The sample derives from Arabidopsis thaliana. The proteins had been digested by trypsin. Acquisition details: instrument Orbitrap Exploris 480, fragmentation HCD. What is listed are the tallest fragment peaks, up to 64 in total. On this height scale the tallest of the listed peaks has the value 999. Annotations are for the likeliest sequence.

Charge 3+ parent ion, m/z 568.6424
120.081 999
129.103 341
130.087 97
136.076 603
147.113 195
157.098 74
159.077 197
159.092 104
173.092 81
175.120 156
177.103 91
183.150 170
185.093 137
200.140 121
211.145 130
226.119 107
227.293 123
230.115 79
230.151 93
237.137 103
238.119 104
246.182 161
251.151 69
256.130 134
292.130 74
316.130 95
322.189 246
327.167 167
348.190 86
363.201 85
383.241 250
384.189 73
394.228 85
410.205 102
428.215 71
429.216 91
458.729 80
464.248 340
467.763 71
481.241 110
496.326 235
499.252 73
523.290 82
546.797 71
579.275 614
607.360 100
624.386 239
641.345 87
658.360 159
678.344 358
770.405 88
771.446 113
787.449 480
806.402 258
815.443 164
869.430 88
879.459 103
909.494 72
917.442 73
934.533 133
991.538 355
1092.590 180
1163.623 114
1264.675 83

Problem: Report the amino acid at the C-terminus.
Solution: It is lysine (K).

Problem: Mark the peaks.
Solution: imm. F (120.081), y1-H2O+ (129.103), y1-NH3+ (130.087), imm. Y (136.076), y1+ (147.113), int. PS-CO (157.098), int. SA (159.077), int. AT (173.092), a2+ (183.150), int. PS (185.093), b2+ (211.145), int. SAA (230.115), int. HV (237.137), int. PSA-H2O (238.119), y2+ (246.182), int. LH (251.151), int. PSA (256.130), int. YQ (292.130), int. PSAA (327.167), y3+ (383.241), y6++ (394.228), int. PSAAT (428.215), y7++ (467.763), y4+ (496.326), int. PSAATA (499.252), b6-H2O+ (523.290), y9++ (546.797), y5-NH3+ (607.360), y5+ (624.386), b9+ (770.405), y6+ (787.449), y8+ (991.538), y9+ (1092.590), y10+ (1163.623), y11+ (1264.675)

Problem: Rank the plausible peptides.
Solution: LPSAATATGFYQLHVK (prob. 99%)

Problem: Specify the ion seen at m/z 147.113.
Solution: What appears at m/z 147.113 is y1+, namely the last residue (K), charge 1+.

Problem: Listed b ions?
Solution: b2 and b9.

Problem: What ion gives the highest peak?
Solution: m/z 120.081 = imm. F; the immonium ion of phenylalanine.

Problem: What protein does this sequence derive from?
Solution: 2-oxoglutarate dehydrogenase, mitochondrial (AT9943_LOCUS23167, A0A7G2FPY4), residues 990 to 1005; it is shared, with other genes numbering 5.